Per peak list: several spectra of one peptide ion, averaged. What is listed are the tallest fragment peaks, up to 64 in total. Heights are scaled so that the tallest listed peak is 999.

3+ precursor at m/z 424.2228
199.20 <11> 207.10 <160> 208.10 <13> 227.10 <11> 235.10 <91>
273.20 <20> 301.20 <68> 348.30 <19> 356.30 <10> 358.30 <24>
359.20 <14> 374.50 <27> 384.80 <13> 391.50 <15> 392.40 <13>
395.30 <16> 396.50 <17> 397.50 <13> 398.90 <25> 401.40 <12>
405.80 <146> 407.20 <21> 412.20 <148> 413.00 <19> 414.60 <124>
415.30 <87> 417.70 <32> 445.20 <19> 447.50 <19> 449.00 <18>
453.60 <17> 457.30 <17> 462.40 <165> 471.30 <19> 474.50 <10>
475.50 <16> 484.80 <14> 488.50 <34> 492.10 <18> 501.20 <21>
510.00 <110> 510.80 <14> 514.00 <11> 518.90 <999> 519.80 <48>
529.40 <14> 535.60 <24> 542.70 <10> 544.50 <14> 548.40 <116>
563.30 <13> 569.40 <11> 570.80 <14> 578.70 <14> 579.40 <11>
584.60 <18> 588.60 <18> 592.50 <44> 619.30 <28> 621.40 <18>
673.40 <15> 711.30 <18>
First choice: SFLLHNNSPNK - 0.99
Modifications: none | Theoretical neutral mass: 1269.6466 Da | Share of listed intensity explained: 55% | Taxon: Schizosaccharomyces pombe | Residues whose order the peaks leave open: H5-S8, P9-K11
Identified fragments:
199.20 <11>[?] 207.10 <160>[a2] 208.10 <13>[?] 227.10 <11>[?] 235.10 <91>[b2]
273.20 <20>[?] 301.20 <68>[?] 348.30 <19>[?] 356.30 <10>[?] 358.30 <24>[y3]
359.20 <14>[?] 374.50 <27>[?] 384.80 <13>[?] 391.50 <15>[?] 392.40 <13>[?]
395.30 <16>[?] 396.50 <17>[?] 397.50 <13>[?] 398.90 <25>[?] 401.40 <12>[?]
405.80 <146>[y7^2] 407.20 <21>[?] 412.20 <148>[?] 413.00 <19>[?] 414.60 <124>[?]
415.30 <87>[?] 417.70 <32>[?] 445.20 <19>[?] 447.50 <19>[?] 449.00 <18>[?]
453.60 <17>[?] 457.30 <17>[?] 462.40 <165>[y8^2] 471.30 <19>[?] 474.50 <10>[?]
475.50 <16>[?] 484.80 <14>[?] 488.50 <34>[?] 492.10 <18>[?] 501.20 <21>[?]
510.00 <110>[y9-H2O^2] 510.80 <14>[?] 514.00 <11>[?] 518.90 <999>[y9^2] 519.80 <48>[?]
529.40 <14>[?] 535.60 <24>[?] 542.70 <10>[?] 544.50 <14>[?] 548.40 <116>[?]
563.30 <13>[?] 569.40 <11>[?] 570.80 <14>[?] 578.70 <14>[?] 579.40 <11>[?]
584.60 <18>[?] 588.60 <18>[?] 592.50 <44>[y10^2] 619.30 <28>[?] 621.40 <18>[?]
673.40 <15>[?] 711.30 <18>[?]

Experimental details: The sample comes from Schizosaccharomyces pombe. Note that fragmentation was by CID. Fragments were measured at unit resolution, so match them within 0.5 m/z.